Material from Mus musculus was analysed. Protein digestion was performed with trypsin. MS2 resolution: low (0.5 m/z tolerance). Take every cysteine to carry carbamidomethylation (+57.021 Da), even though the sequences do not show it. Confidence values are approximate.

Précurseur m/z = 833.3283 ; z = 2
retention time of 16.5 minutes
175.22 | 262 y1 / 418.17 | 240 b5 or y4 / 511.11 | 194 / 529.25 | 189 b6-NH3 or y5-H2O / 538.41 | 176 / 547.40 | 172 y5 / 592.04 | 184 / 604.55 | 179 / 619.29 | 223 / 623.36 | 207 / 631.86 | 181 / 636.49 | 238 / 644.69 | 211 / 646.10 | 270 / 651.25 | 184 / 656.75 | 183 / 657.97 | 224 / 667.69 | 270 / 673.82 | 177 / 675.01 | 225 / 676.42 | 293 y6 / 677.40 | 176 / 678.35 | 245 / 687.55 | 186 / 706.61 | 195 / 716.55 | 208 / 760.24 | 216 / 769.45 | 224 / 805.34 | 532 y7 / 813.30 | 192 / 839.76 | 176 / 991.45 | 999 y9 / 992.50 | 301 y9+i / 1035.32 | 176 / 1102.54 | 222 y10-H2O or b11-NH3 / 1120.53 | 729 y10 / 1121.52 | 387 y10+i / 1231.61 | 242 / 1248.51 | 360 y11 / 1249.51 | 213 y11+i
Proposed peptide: GSGSEQEGEEEEGGER - almost certain
Elemental formula: C62H96N20O34
Intensity explained: 47%
Backbone bonds with an ion: 7 of 15
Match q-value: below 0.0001
From protein: RNA polymerase-associated protein CTR9 homolog (Ctr9, Q62018)
Location: 940-955
Taxon: Mus musculus
Observed mass: 1664.642 Da